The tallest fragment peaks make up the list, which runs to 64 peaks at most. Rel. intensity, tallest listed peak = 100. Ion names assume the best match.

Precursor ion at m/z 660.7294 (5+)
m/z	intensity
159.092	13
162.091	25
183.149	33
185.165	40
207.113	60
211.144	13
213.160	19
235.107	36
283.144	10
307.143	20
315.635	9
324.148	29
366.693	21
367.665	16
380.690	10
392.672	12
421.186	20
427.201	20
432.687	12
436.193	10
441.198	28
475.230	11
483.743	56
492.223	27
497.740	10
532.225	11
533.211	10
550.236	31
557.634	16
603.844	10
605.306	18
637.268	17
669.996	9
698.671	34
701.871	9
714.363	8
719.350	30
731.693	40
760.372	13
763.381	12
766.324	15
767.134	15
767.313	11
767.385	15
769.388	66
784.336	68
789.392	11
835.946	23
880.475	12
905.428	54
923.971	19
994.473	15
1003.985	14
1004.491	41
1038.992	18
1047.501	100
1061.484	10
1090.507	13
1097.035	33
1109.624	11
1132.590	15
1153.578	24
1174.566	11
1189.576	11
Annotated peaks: y(2) 307.143 | y(3) 421.186 | y(4) 492.223 | y(5) 605.306 | y(6) 719.350 | y(7) 905.428 | y(8) 1004.491 | y(9) 1132.590 | y(15)++ 923.971 | y(16)++ 1003.985 | y(17)++ 1047.501 | y(17)+++ 698.671 | y(18)++ 1097.035 | y(18)+++ 731.693 | y(19)++ 1153.578 | y(19)+++ 769.388 | b(2) 235.107 | b(7) 784.336 | b(7)++ 392.672 | b(8)++ 441.198 | b(9) 994.473 | b(9)++ 497.740 | y(17)-NH3++ 1038.992 | b(7)-H2O 766.324 | b(7)-NH3 767.313 | b(8)-NH3++ 432.687 | b(21)-NH3++ 1189.576 | a(2) 207.113 | int PI-CO 183.149 | int IV-CO 185.165 | int PI 211.144 | int IV 213.160 | int SPNH 436.193 | int PNHSN 550.236 | Imm-W 159.092
Interpretation: FSPNHSNPIIVSC[Carbamidomethyl]GWDRTVKVWNLANC[Carbamidomethyl]K (prob. 0.99)
Monoisotopic mass: 3298.6128 Da
Error: -0.7 ppm
Share of listed intensity explained: 70%
Cleavages seen: 16 of 27
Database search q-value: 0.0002
Order not fixed by the main ion series: F1-S2, P3-N7, G14-V19, C27-K28

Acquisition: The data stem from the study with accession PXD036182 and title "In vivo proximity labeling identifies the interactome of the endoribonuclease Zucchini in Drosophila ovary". The sample is from Drosophila melanogaster. Conditions of this sample: material: ovary; extract: streptavidin-enriched biotinylated peptides. Enzymatic digestion was performed using trypsin. MS2 spectra: HCD, acquired on Orbitrap Eclipse.